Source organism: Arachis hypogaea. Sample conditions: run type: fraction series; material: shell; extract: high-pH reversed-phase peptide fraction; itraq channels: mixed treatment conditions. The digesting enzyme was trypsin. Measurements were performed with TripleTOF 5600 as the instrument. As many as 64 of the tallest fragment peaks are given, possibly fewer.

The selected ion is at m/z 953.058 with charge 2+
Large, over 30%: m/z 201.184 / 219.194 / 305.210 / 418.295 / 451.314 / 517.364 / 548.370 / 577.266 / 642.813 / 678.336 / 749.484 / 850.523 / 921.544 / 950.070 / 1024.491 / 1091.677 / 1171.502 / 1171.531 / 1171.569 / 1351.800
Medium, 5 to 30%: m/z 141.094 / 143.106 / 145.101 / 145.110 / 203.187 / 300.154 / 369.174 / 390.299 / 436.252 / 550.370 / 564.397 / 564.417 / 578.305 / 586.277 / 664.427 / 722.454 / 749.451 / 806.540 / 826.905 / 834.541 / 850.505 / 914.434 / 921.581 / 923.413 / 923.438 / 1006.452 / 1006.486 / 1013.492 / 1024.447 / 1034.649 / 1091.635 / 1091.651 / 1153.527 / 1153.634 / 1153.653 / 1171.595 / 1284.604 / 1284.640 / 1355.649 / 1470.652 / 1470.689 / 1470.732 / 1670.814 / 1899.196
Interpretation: (+304.21)-MFMEAVIQSLK(+304.21)
Conf.: 80%
Not ruled out: none of these (confidence 20%)
Precursor neutral mass: 1904.101 Da
Fragment matches:
  305.210 tag ion
  436.252 b1
  451.314 y1
  564.397 y2
  914.434 b5